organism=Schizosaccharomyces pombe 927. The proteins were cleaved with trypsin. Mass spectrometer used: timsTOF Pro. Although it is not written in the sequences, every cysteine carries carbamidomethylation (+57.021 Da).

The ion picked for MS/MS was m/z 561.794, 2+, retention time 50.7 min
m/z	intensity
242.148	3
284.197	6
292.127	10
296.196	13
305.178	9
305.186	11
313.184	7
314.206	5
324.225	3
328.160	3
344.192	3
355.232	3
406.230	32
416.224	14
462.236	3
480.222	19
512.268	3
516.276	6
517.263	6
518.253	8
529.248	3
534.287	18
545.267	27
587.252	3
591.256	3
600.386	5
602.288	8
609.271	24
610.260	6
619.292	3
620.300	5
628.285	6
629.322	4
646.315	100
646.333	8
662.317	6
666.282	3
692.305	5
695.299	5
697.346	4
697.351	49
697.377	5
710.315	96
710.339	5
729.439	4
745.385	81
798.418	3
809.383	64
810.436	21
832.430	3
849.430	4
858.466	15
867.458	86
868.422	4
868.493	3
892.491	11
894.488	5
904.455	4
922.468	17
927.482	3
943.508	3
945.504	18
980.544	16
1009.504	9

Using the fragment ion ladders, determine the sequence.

Precursor: m/z 561.794; charge: 2+; neutral mass: 1121.573 Da.

In the y series, reading runs from the C-terminus and begins at water plus a proton (19.018):
y 480.222: +461.204 = a stretch that the mass alone does not identify
y 609.271: +129.049 = E
y 710.315: +101.044 = T
y 809.383: +99.068 = V
y 922.468: +113.085 = L/I
y 1009.504: +87.036 = S
Delta (MH+ - last y): 113.08 = L/I

Partial sequence: LSLVTE<gap 461.204>. Each L may be isoleucine.

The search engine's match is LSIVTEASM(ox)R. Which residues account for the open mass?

ASM(ox)R accounts for the 461.204 gap (calc. 461.206).
The peptide's calculated mass is 1121.575 Da.

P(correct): 99%
Peak annotations: 646.315: y6-CH4SO, 710.315: y6, 745.385: y7-CH4SO, 809.383: y7, 545.267: y5-CH4SO, 609.271: y5, 480.222: y4, 945.504: y9-CH4SO, 922.468: y8, 858.466: y8-CH4SO, 416.224: y4-CH4SO, 296.196: b3-H2O, 1009.504: y9, 314.206: b3, 692.305: y6-H2O, 904.455: y8-H2O, 591.256: y5-H2O
Another precursor seems to contribute: AALGLYQTTGK/2 at m/z 561.81, with 406.230: y4, 534.287: y5, 697.351: y6, 810.436: y7, 867.458: y8, 980.544: y9